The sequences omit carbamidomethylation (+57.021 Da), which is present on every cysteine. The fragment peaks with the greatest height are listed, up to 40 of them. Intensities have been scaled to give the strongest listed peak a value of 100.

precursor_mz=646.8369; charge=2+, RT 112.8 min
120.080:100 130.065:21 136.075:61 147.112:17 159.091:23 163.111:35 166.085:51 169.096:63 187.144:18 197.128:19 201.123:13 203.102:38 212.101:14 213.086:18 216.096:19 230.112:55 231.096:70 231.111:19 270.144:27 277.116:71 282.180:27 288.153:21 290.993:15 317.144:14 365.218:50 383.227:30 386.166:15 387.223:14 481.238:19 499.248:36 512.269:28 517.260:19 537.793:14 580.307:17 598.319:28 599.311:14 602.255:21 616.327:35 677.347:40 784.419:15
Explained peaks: 120.080 is F immonium, 166.085 is y_1, 169.096 is int PA, 197.128 is int VP, 201.123 is int SL, 203.102 is int TE-CO, 212.101 is b_2-H2O, 213.086 is b_2-NH3, 216.096 is int QS, 230.112 is b_2, 231.096 is int TE, 270.144 is int SSL-H2O, 277.116 is y_2-H2O, 282.180 is int PAL, 288.153 is int SSL, 317.144 is b_3, 383.227 is int PALT, 386.166 is b_4-H2O, 387.223 is int SSLV, 499.248 is b_5-H2O, 512.269 is int PALTE, 517.260 is b_5, 598.319 is b_6-H2O, 616.327 is b_6, 677.347 is y_6, 784.419 is b_8
ID: TQSSLVPALTEF - 0.99
PTMs: none
Formula: C58H93N13O20
Calculated mass: 1291.6660 Da
Precursor mass error: -5.2 ppm
Matched intensity: 72%
Protein: Protein CutA (Cuta, Q9CQ89)
Organism: Mus musculus
Specificity: one end was not made by the enzyme

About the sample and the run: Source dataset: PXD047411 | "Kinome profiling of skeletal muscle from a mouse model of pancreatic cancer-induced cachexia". The sample derives from Mus musculus. Recorded for this sample: strain: C57BL/6J; material: quadriceps muscle; extract: multiplexed kinase inhibitor bead enrichment. Digestion of the proteins employed trypsin. The instrument was Q Exactive HF, and the fragmentation method was HCD.